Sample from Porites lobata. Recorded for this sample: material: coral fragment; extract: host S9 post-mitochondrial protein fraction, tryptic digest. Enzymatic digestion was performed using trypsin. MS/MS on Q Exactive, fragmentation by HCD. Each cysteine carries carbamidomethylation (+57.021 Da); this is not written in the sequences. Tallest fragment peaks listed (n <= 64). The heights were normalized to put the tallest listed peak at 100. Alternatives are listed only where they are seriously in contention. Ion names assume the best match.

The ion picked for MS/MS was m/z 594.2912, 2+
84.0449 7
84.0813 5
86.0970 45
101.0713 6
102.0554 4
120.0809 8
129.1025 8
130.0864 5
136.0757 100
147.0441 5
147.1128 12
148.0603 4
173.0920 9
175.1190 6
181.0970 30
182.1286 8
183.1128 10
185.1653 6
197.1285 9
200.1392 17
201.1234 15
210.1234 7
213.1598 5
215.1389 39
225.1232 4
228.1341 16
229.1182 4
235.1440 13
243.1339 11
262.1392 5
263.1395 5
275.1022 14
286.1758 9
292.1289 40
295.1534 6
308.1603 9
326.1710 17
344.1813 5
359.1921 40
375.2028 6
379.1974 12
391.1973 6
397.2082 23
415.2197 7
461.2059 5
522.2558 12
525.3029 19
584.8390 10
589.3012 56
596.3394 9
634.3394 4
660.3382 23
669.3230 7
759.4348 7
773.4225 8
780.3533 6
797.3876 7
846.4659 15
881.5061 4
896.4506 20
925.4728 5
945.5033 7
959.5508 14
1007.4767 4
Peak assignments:
- imm. Q-NH3, 84.04
- imm. K-NH3, 84.08
- imm. Q, 101.07
- imm. F, 120.08
- y1-H2O+, 129.10
- y1-NH3+, 130.09
- imm. Y, 136.08
- y1+, 147.11
- y2+, 262.14
- b2-NH3+, 275.10
- b2+, 292.13
- y3+, 359.19
- int VQF, 375.20
- b3+, 391.20
- y4+, 522.26
- y5+, 669.32
- y6-NH3+, 780.35
- y6+, 797.39
- y7+, 896.45
- y8-NH3+, 1007.48
Likeliest peptide: YQVQFYPDK
Probability correct: 99%
Monoisotopic mass: 1186.5659 Da | Precursor mass error: +1.7 ppm | Backbone bonds with an ion: 7 of 8 | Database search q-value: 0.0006 | Species: Porites lobata | Precursor neutral mass: 1186.568 Da | Residues whose order the peaks leave open: Y1-Q2
Another precursor seems to contribute: EITALAPPTM[+15.9949]K/2 at m/z 594.32, with b2+ 243.13, b3+ 344.18, b4+ 415.22, y5+ 589.30, y6+ 660.34, y7+ 773.42, y9+ 945.50